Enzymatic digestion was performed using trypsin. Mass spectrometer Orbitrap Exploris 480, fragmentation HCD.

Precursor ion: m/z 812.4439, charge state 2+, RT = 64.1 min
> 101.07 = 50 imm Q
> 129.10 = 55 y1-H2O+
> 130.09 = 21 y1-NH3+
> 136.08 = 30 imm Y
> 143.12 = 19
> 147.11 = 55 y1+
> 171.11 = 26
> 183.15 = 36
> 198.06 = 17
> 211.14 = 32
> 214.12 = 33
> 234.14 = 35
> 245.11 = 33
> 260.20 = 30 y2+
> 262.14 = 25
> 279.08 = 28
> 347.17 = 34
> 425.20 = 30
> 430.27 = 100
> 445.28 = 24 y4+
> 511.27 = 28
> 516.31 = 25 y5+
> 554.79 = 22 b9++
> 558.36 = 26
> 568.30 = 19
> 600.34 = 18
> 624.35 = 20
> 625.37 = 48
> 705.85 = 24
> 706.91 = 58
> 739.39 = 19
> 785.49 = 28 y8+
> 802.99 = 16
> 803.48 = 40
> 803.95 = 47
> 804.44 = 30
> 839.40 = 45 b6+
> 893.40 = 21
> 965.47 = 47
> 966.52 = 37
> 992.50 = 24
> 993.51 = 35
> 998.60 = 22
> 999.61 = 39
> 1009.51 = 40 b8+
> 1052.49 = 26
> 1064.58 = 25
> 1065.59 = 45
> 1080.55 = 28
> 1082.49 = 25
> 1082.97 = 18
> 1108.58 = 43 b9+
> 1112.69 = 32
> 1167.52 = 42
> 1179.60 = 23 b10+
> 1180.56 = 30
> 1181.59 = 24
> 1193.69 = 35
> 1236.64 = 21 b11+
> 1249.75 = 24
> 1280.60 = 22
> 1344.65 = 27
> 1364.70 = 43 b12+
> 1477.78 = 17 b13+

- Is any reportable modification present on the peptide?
  No, there is none to report.

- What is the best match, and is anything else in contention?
  RQYIYDGLVAGQIK (0.99)

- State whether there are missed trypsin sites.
  1 (after R1).

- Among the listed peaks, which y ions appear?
  y1, y2, y4, y5 and y8.

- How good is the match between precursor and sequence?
  With a calculated m/z of 812.4463, the error comes to -3.0 ppm.

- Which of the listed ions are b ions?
  b6, b8, b9, b10, b11, b12 and b13.